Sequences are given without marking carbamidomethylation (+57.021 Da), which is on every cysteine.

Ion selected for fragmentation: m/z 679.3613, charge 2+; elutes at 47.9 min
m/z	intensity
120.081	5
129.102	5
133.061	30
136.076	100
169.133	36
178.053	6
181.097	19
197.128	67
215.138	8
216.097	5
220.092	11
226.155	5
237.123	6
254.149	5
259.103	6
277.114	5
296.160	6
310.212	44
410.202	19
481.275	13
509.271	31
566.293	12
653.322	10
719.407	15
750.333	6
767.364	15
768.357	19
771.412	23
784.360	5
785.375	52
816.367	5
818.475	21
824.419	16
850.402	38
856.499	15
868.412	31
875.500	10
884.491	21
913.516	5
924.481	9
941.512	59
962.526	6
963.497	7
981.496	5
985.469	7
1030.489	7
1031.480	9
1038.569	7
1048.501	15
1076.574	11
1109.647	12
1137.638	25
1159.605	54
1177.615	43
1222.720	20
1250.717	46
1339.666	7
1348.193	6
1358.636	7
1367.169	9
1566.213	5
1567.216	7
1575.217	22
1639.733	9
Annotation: 136.076 (imm. Y); 197.128 (b2); 1159.605 (b12-H2O); 310.212 (b3); 1177.615 (b12); 169.133 (a2); 509.271 (internal PPTNV); 818.475 (b8); 181.097 (y1); 410.202 (internal PPTN); 719.407 (b7); 1048.501 (y10); 566.293 (internal PPTNVG); 1076.574 (b11); 875.500 (b9); 1031.480 (y10-NH3); 1030.489 (y10-H2O); 296.160 (internal PPT); 259.103 (internal GSN); 962.526 (b10)
Suggested sequence: PVLPPTNVGSNTY-[-0.9840]
Match confidence: firm
Modifications: amidation on the C-terminus; Elemental formula: C61H96N16O19; Precursor mass error: +3.2 ppm; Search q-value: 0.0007; Protein: Islet amyloid polypeptide (Iapp, P12968); Protein positions: 62-74; Taxon: Mus musculus; Measured neutral mass: 1356.708 Da

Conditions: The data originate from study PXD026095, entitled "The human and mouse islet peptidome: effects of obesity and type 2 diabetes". The study's record names Homo sapiens and Mus musculus. There was no protease digestion in this experiment. Analysis was carried out on Q Exactive.